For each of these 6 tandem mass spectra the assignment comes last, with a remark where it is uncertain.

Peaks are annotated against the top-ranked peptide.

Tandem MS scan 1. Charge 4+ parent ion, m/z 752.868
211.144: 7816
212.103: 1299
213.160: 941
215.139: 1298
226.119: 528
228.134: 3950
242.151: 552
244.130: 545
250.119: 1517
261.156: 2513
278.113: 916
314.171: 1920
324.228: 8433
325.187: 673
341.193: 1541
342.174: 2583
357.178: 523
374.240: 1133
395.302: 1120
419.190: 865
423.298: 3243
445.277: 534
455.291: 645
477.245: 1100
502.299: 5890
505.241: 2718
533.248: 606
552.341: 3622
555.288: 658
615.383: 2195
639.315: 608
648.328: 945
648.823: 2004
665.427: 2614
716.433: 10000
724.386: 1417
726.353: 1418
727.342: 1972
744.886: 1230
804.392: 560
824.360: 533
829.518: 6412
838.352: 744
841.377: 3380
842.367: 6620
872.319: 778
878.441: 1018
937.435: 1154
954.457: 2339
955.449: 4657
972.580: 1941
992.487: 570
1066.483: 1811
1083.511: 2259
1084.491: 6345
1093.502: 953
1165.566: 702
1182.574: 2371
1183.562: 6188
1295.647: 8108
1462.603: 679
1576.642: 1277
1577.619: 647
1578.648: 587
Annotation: y2 at 261.156; y3 at 374.240; y4 at 445.277; y5 at 502.299; y6 at 615.383; y7 at 716.433; y8 at 829.518; b2 at 228.134; b3 at 342.174; b4 at 505.241; y2-17 at 244.130; a4 at 477.245; int(IGA) at 242.151
Top candidate: NINYPN[Deamidated]DSEDNVKEFADNVITIGAINK
Certainty: 0.35
Other possibilities: NINYPNDSEDN[Deamidated]VKEFADNVITIGAINK 0.30; NINYPNDSEDNVKEFADN[Deamidated]VITIGAINK 0.20; NINYPNDSEDNVKEFADNVITIGAINK selected as M+1 0.05
A deamidated peptide is hard to tell from a heavier isotope of the unmodified one.

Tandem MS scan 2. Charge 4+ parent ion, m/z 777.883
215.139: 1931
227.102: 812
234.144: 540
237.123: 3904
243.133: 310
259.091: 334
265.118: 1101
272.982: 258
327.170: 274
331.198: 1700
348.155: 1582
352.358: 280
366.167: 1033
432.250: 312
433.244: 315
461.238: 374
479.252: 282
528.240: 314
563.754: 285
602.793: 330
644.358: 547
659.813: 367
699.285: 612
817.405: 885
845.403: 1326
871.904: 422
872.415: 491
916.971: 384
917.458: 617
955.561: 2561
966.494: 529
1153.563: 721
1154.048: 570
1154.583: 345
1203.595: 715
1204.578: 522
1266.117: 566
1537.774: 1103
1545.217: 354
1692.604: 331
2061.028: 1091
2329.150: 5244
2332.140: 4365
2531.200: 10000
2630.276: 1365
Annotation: y2 at 234.144; y3 at 331.198; y4 at 432.250; y11 at 1204.578; y11^2 at 602.793; y12^2 at 659.813; y17^2 at 916.971; y18^2 at 966.494; y19 at 2061.028; y23 at 2531.200; y23^2 at 1266.117; y24 at 2630.276; b2 at 265.118; b3 at 366.167; b4 at 479.252; b3-18 at 348.155; b4-18 at 461.238; a2 at 237.123; int(TI) at 215.139; int(PE) at 227.102; int(EE) at 259.091; int(PEDEEV) at 699.285
Top candidate: TYTIVPEDEEVTVSKVNEKDDN[Deamidated]AVTPSK
Certainty: 0.65
Other possibilities: TYTIVPEDEEVTVSKVN[Deamidated]EKDDNAVTPSK 0.15; other 0.20
The peaks do not settle the modification site.

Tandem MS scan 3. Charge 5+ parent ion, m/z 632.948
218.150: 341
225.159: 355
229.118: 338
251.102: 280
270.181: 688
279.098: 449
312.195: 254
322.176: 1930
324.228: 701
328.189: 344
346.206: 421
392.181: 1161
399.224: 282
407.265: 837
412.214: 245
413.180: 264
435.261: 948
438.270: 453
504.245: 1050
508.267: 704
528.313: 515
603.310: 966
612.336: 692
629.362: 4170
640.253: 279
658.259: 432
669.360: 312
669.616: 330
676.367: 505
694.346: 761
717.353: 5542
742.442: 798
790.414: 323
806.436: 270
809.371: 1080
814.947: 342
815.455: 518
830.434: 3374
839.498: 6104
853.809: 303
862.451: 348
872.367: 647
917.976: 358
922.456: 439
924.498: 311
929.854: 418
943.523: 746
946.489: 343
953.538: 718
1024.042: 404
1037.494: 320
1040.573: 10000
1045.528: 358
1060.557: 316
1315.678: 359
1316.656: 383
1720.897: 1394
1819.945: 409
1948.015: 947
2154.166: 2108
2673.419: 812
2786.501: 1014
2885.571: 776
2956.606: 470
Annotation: no ion series assigned
Top candidate: unassigned

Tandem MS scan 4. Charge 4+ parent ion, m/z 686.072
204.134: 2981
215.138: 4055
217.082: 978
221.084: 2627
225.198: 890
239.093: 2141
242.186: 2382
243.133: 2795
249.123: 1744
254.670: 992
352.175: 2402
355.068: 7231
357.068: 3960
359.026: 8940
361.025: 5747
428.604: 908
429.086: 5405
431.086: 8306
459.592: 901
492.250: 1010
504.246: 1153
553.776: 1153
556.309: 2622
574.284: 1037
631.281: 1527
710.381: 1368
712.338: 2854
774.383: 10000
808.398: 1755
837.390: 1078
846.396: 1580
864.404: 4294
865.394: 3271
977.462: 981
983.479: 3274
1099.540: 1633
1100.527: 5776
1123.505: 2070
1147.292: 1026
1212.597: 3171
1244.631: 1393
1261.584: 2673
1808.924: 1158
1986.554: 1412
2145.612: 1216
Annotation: y2 at 204.134; y5 at 504.246; y7 at 712.338; y10 at 983.479; y10^2 at 492.250; y12 at 1261.584; y16^2 at 846.396; b2 at 242.186; b6 at 556.309; b7^2 at 352.175; b8 at 774.383; y8-17 at 808.398; y16-18^2 at 837.390; b8-64 at 710.381
Top candidate: KIEGAGM[Oxidation]AFESETIDYGTIAHNADGK
Certainty: 0.90
Modifications: oxidation on M7; Elemental formula: C117H181N31O43S; Matched intensity: 29%; Bond coverage: 10 of 25

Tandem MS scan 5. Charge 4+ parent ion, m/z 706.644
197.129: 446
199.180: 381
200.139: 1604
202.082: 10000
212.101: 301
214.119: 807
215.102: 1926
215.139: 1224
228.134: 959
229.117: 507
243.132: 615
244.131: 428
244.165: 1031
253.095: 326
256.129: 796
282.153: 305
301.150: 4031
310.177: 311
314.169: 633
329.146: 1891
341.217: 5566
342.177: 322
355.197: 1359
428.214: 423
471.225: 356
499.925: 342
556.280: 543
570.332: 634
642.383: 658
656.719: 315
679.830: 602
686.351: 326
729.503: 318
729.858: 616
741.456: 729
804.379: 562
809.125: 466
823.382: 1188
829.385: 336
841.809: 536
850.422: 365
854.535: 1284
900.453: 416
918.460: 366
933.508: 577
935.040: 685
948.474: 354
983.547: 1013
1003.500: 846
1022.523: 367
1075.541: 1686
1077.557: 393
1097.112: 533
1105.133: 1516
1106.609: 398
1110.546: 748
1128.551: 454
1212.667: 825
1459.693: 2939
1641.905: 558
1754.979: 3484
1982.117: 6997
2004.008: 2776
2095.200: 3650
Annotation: y2 at 244.165; y3 at 341.217; y6 at 642.383; y7 at 741.456; y8 at 854.535; y16 at 1754.979; y18 at 1982.117; y19 at 2095.200; y20^2 at 1105.133; b2 at 202.082; b3 at 301.150; int(LT-18) at 197.129; int(NI-28) at 200.139; int(NV) at 214.119; int(VD) at 215.102; int(LT) at 215.139; int(NI) at 228.134; int(KD) at 244.131; int(VVD) at 314.169; int(DVN) at 329.146; int(NIN) at 342.177; int(NVVD) at 428.214
Top candidate: SNVVDVNINLTDVKDDKVLVTVTPPK selected as M+1
Certainty: 0.85
Other possibilities: other 0.15
Modifications: none; Elemental formula: C124H212N32O42; Matched intensity: 64%; Bond coverage: 11 of 25

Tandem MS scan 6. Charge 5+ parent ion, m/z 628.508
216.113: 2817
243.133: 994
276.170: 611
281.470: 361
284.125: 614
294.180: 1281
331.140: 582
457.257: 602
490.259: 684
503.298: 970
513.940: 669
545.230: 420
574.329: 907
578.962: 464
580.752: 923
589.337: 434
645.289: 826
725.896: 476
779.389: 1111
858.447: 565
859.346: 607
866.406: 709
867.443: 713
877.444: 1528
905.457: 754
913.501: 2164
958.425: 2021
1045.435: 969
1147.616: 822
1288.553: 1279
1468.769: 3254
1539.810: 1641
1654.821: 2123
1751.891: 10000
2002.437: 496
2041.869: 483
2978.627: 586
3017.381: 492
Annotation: y2 at 294.180; y10 at 1147.616; y13 at 1468.769; y13^3 at 490.259; y14 at 1539.810; y14^3 at 513.940; y15 at 1654.821; y16 at 1751.891; b2 at 331.140; b9^2 at 545.230; b10^2 at 580.752; b12 at 1288.553; y2-18 at 276.170; y16-18^2 at 867.443; a1 at 216.113; int(PDA) at 284.125
Top candidate: [Carbamidomethyl]-WSVSGDREDAAGVPDAPSHFQHTAGLVFK
Certainty: 0.35
Other possibilities: other 0.65

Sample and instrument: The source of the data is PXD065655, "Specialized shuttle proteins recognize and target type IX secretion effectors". Sampled organism(s): Flavobacterium johnsoniae. The study asks which PorP/SprF-like shuttle proteins recognize Type B C-terminal domains (CTDs) of type IX secretion substrates in Flavobacterium johnsoniae. Strains producing sfGFP fused to various CTDs, or periplasmic sfGFP as a control, were cross-linked and anti-GFP pull-downs were analysed by label-free quantitative proteomics, with three biological replicates each injected three times. The proteins underwent trypsin digestion. Note that the instrument was Q Exactive Plus. The software merged each recognised isotope cluster into one peak at charge 1.